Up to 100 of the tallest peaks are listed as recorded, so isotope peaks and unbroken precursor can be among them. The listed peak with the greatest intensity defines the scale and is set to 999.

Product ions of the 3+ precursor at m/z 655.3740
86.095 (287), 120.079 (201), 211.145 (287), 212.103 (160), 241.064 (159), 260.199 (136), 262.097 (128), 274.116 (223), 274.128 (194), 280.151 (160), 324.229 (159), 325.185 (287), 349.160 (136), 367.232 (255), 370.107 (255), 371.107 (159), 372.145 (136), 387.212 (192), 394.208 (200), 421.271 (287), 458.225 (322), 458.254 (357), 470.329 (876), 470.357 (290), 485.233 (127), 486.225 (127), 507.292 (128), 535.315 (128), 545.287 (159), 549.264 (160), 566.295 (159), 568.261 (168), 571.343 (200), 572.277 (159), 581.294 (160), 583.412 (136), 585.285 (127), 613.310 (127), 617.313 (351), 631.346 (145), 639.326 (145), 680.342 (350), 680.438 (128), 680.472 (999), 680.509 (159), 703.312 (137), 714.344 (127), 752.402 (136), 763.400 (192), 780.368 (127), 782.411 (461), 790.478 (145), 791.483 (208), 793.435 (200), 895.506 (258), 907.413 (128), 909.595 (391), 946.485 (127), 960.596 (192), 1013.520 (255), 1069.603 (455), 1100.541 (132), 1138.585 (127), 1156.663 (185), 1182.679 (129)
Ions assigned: 680.472 = y6+ | 470.329 = y4+ | 782.411 = b7+ | 1069.603 = y9+ | 86.095 = imm(L/I) | 325.185 = internal LPN | 895.506 = b8+ | 324.229 = internal IPL | 260.199 = y2+ | 583.412 = y5+ | 1182.679 = y10+ | 535.315 = y9++ | 1138.585 = b10-H2O+
Sequences that fit:
- IALC[Carbamidomethyl]LPNIC[Carbamidomethyl]TQPIPLLK, 0.90
Calculated monoisotopic mass: 1963.0999 Da; Precursor mass error: +0.2 ppm; Matched intensity: 31%; Bonds covered: 6 of 16; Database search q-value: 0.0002; Protein match: Poly(ADP-ribose) glycohydrolase (PARG, Q86W56); Location: 600-616; Organism: Homo sapiens

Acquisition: organism=Homo sapiens. Tryptic peptides from 4 µg cell lysate, injected onto 2 m monolithic silica C18 capillary column (100 µm i.d.), 8 h gradient at 500 nL/min, TripleTOF 5600. Sample details: material: induced pluripotent stem cells; strain: 32R1-P32. Digestion: trypsin. Which instrument? TripleTOF 5600.